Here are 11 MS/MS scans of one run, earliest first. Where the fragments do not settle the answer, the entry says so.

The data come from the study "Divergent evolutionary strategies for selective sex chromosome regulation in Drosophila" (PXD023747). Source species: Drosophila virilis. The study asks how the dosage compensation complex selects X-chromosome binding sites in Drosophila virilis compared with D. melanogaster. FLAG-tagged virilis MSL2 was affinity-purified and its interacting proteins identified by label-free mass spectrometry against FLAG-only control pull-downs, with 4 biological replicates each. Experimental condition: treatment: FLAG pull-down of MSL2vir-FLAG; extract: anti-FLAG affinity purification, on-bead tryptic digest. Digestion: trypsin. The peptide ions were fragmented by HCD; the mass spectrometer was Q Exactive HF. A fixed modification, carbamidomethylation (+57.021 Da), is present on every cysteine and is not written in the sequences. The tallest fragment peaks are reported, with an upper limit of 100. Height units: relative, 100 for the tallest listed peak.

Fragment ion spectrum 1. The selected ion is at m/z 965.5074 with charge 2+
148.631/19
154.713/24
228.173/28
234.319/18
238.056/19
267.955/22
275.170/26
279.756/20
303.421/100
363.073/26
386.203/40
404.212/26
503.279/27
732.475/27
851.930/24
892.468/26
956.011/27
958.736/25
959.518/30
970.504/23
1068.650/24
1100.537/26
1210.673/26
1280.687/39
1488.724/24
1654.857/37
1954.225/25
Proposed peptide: VKEYEAHIEQAKVEQK isolated at M+1
Chance of being right: 90%
PTMs: none; Calculated monoisotopic mass: 1928.0003 Da; Protein: AAA+ ATPase domain-containing protein (Dvir\GJ23507, B4LWT4)
Peak labels:
- y3-H2O, 386.20
- y11, 1280.69
- b14, 1654.86
- y8, 959.52
- b2, 228.17
- precursor-H2O^2, 956.01
- y4, 503.28
- y2, 275.17
- y3, 404.21
- b8, 970.50

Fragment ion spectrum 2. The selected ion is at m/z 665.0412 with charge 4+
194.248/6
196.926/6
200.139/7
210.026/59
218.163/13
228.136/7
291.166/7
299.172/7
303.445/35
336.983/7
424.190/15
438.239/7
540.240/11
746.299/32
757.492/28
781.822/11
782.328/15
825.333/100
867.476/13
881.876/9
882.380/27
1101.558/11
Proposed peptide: QGHKDYYLSACENNRYDYSDR isolated at M+3
Chance of being right: 90%
PTMs: only the fixed ones; Calculated monoisotopic mass: 2653.1252 Da; Protein: Histone acetyltransferase (Dvir\GJ16786, B4M8C2)
Peak labels:
- y13^2, 825.33
- y11^2, 746.30
- y14^2 iso1, 882.38
- y12^2 iso1, 782.33
- y12^2, 781.82
- y4, 540.24
- y14^2, 881.88

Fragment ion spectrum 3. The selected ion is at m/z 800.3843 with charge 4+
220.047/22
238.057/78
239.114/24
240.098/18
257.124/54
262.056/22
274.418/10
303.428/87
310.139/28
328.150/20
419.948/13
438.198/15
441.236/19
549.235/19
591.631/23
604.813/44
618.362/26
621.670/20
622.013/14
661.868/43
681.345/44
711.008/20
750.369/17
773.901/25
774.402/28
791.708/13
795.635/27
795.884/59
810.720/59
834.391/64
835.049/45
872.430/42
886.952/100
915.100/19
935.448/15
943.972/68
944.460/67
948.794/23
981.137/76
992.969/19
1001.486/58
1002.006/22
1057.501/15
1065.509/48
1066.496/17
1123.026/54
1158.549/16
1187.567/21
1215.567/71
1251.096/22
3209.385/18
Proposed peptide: QQPTELAGGADGADNPEGKTAGERGGDTQLTR isolated at M+1
Chance of being right: 90%
PTMs: none; Calculated monoisotopic mass: 3196.4981 Da; Protein: AAA+ ATPase domain-containing protein (Dvir\GJ23507, B4LWT4)
Peak labels:
- y17^2, 886.95
- y30^3, 981.14
- y25^2, 1215.57
- y18^2, 943.97
- y26^3, 834.39
- precursor-NH3^4, 795.88
- y25^3, 810.72
- y19^2, 1001.49
- b2, 257.12
- y22^2, 1123.03
- y21^2, 1065.51
- y13^2, 681.35
- y15^2 iso1, 774.40
- internal PTE-H2O, 310.14
- precursor-H2O^4, 795.64
- y5, 618.36
- y15^2, 773.90
- b2-H2O, 239.11
- y17^3, 591.63
- y29^3, 948.79
- y26^2, 1251.10
- internal PTE, 328.15
- y19-NH3^2, 992.97
- y28^3, 915.10
- internal PTEL, 441.24
- b2-NH3, 240.10
- b7-H2O, 750.37
- y23^2, 1158.55
- b4-NH3, 438.20
- b10-H2O, 935.45
- y24^3, 791.71

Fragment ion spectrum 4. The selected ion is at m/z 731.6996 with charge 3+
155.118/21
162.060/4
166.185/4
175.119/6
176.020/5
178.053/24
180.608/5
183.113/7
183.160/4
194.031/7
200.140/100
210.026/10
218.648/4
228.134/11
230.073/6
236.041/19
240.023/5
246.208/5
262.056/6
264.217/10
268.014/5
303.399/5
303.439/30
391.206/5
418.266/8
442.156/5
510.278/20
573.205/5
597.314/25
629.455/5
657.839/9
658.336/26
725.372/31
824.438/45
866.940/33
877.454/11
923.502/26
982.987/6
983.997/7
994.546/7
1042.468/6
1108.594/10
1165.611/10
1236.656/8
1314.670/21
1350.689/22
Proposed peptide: NISGNEAGVNAGNAVVQSPTHR isolated at M+1
Chance of being right: 99%
PTMs: none; Calculated monoisotopic mass: 2191.0730 Da; Protein: MAP/microtubule affinity-regulating kinase 3 (Dvir\GJ20472, B4LNW1)
Peak labels:
- a2, 200.14
- y7, 824.44
- y6, 725.37
- y8, 923.50
- y5, 597.31
- y13, 1350.69
- y4, 510.28
- b2, 228.13
- y11, 1165.61
- y10, 1108.59
- y12, 1236.66
- y9, 994.55
- y1, 175.12
- y20^2, 982.99

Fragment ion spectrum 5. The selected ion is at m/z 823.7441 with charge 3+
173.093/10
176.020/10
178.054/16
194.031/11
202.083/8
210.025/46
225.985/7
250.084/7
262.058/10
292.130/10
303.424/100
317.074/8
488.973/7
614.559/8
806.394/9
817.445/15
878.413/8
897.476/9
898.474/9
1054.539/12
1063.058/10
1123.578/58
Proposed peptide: YQAKSEVFTYQPEADNTLHVK isolated at M+1
Chance of being right: 90%
PTMs: none; Calculated monoisotopic mass: 2467.2020 Da; Protein: Nucleolar protein 58 (Dvir\GJ17567, B4LRP1)
Peak labels:
- y10, 1123.58
- b9, 1054.54
- b2, 292.13
- y8 iso1, 898.47
- b7, 806.39
- y8, 897.48

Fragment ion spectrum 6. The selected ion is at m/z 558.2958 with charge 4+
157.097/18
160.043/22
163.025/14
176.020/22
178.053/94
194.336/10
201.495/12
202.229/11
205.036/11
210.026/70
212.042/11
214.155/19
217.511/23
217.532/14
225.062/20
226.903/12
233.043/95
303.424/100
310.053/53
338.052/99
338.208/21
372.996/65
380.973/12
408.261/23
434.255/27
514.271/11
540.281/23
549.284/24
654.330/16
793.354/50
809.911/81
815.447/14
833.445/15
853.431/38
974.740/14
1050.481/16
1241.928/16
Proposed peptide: QLLAPSPTLKESAVEDDMRK isolated at M+2
Chance of being right: 90%
PTMs: none; Calculated monoisotopic mass: 2227.1518 Da; Protein: Guanylate kinase-associated protein mars (Dvir\GJ19758, B4MCM0)
Peak labels:
- y14^2, 809.91
- y6, 793.35
- y15^2, 853.43
- y3, 434.26
- y4, 549.28
- y14^3, 540.28
- b4-H2O, 408.26
- b3-NH3, 338.21
- a2, 214.16
- y9, 1050.48

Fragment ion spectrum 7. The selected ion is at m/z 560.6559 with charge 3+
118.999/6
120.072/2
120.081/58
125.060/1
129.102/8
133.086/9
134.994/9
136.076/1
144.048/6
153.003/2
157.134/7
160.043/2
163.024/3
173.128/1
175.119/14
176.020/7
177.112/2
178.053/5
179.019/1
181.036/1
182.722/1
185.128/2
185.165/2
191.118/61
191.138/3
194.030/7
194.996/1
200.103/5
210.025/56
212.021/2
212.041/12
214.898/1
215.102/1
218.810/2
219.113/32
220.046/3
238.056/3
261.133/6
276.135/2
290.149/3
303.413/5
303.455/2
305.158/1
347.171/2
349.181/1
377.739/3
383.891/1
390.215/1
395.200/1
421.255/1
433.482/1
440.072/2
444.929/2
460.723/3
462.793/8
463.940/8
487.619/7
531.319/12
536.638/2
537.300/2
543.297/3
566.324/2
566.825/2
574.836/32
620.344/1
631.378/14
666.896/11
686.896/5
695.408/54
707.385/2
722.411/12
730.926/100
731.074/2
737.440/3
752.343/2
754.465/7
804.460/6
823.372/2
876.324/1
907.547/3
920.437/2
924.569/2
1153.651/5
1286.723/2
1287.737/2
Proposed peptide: AFAGAISHGLPNIVRR isolated at M+1
Chance of being right: 99%
PTMs: none; Calculated monoisotopic mass: 1677.9427 Da; Protein: Cytochrome b-c1 complex subunit 8 (Dvir\GJ13165, B4LFR8)
Peak labels:
- y14^2, 730.93
- a2, 191.12
- immonium F, 120.08
- y13^2, 695.41
- b2, 219.11
- y10^2, 574.84
- y1, 175.12
- y11^2, 631.38
- y14-NH3^2, 722.41
- y9^2, 531.32
- y12^2, 666.90
- y13^3, 463.94
- y8^2, 462.79
- y14^3, 487.62
- internal AI-CO, 157.13
- y6, 754.47
- y15^2, 804.46
- y13-NH3^2, 686.90
- internal AGA, 200.10
- y6-NH3, 737.44
- b3, 290.15
- y6^2, 377.74
- y8-NH3, 907.55
- internal AI, 185.13
- b4, 347.17
- y8, 924.57
- internal FAG, 276.14
- y10-NH3^2 iso1, 566.83
- y10-NH3^2, 566.32

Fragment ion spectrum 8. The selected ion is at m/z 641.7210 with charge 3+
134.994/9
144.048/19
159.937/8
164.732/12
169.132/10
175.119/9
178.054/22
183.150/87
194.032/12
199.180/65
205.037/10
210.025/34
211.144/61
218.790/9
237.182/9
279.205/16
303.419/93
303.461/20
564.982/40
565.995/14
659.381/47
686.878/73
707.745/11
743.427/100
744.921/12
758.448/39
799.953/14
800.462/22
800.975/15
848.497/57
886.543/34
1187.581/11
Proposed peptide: LIPLLGNSEVKVQTAALR isolated at M+1
Chance of being right: 90%
PTMs: none; Calculated monoisotopic mass: 1921.1360 Da; Protein: Importin subunit alpha (Dvir\GJ10266, B4M4B9)
Peak labels:
- y14^2, 743.43
- internal IP-CO, 183.15
- y13^2, 686.88
- a2, 199.18
- internal IP, 211.14
- y16^2, 848.50
- y6, 659.38
- y7, 758.45
- y8, 886.54
- y15^2 iso1, 800.46
- y15^2, 799.95
- y16^3, 566.00
- y1, 175.12

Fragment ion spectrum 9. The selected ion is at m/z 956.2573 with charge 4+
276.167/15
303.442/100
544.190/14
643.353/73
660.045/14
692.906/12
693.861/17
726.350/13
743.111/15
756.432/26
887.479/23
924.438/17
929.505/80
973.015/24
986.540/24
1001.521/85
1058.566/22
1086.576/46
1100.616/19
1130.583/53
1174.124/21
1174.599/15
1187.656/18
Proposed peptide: TAVYIGGKPVTVMSASSGIGSPGSSSTNKLVMLPGATAAR isolated at M+1
Chance of being right: 60%
Peak labels:
- y21^2, 1001.52
- y19^2, 929.51
- y7, 643.35
- y23^2, 1086.58
- y8, 756.43
- y10, 986.54
- y20^2, 973.02
- y9, 887.48

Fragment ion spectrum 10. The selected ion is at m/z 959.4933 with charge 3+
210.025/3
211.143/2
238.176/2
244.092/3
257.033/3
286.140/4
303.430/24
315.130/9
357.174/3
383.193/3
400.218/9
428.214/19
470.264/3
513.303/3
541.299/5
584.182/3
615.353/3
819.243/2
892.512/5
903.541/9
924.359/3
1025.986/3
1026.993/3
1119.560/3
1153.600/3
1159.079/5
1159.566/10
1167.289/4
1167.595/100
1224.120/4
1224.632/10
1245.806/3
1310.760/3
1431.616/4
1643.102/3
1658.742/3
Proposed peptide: AAGDLIPWNVAEQYGDRDFPKLSGVR isolated at M+2
Chance of being right: 60%
Peak labels:
- y20^2, 1167.60
- b5, 428.21
- y21^2 iso1, 1224.63
- b4, 315.13
- a5, 400.22
- y8, 903.54
- y20-NH3^2, 1159.08
- b6, 541.30
- internal GDL, 286.14
- y21^2, 1224.12
- a6, 513.30
- internal AGDL, 357.17
- internal AGD, 244.09
- internal IP, 211.14

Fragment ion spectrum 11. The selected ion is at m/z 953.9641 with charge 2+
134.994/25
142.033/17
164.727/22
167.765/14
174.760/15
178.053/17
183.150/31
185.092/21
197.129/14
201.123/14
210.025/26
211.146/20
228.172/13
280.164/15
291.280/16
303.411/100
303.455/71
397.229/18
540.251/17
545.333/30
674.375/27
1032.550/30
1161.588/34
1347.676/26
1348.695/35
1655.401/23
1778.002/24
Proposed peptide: EMSPLWEMVQEGIDIK isolated at M+2
Chance of being right: 90%
PTMs: none; Calculated monoisotopic mass: 1903.9060 Da; Protein: cysteine desulfurase (Dvir\GJ17504, B4LQW5)
Peak labels:
- y10, 1161.59
- y9, 1032.55
- y5, 545.33
- y6, 674.38
- y11, 1347.68
- internal PLW, 397.23
- b5-H2O, 540.25